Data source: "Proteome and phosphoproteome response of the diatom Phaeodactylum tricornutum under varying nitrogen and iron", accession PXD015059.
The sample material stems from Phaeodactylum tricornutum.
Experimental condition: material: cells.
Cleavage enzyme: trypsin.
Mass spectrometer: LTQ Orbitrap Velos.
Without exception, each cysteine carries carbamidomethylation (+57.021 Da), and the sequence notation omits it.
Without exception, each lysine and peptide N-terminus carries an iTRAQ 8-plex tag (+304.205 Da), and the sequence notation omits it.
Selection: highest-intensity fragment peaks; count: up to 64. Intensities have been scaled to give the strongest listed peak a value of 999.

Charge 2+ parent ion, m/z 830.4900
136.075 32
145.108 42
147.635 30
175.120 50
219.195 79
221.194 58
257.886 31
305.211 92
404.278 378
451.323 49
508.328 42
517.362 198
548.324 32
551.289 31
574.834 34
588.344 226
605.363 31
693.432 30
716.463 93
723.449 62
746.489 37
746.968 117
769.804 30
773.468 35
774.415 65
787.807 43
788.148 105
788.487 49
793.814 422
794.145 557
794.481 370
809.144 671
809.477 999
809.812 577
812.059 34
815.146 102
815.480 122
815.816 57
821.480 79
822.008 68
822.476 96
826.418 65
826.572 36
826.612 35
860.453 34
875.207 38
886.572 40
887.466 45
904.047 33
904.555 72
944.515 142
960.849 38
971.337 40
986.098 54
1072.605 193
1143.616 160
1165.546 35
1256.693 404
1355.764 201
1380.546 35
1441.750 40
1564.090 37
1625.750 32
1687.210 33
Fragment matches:
175.120	y1
305.211	cleaved tag
404.278	b1
517.362	b2
588.344	y6
716.463	b4
773.468	b5
774.415	y8
821.480	parent-H2O²⁺
886.572	b6
944.515	y10
1143.616	y12
1256.693	y13
Proposed sequence: VIAQGLADAATVAR [0.99]
Modified residues: only the fixed ones | Calculated monoisotopic mass: 1658.9622 Da | Cleavages seen: 7 of 13 | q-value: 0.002 | Neutral mass: 1658.965 Da | Stretches of unproven order: A3-Q4, A7-D8, A9-A13